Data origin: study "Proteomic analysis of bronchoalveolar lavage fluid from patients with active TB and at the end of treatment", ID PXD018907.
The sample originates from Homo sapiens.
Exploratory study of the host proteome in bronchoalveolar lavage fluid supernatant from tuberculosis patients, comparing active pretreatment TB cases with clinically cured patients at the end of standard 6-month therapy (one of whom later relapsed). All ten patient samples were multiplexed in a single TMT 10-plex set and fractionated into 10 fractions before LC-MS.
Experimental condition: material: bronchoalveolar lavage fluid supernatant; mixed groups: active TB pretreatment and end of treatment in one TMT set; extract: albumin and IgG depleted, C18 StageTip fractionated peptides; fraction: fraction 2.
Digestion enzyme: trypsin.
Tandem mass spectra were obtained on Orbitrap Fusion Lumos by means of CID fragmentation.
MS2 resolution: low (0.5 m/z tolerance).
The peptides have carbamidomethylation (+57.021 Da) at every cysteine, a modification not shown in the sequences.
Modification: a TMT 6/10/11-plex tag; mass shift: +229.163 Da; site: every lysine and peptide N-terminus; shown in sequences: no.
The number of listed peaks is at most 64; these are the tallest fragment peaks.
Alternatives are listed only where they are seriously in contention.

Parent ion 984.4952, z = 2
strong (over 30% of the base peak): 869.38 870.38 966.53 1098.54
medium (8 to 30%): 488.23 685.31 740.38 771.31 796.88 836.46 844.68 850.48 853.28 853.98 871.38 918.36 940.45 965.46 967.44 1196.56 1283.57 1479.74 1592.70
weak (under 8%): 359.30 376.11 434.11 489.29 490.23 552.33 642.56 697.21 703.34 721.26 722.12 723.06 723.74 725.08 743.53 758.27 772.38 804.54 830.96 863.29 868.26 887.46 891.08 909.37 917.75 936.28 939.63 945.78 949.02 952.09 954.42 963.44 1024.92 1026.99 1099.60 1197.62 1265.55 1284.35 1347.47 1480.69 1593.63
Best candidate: EEPWVDPNSPVLLED
Confidence: 99%
Theoretical neutral mass: 1966.9727 Da
Explained intensity: 53%
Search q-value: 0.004
Precursor neutral mass: 1966.976 Da
Peptide ends: one end was not made by the enzyme
Annotated peaks: b1 at 359.30; y3 at 376.11; b2 at 488.23; y6 at 685.31; b4 at 771.31; y8-NH3 at 869.38; b5 at 870.38; b5 M+1 at 871.38; y9-H2O at 965.46; y9-NH3 at 966.53; y10 at 1098.54; y10 M+1 at 1099.60; b8 at 1196.56; b9-H2O at 1265.55; b9 at 1283.57; b11 at 1479.74; b12 or y14-NH3 at 1592.70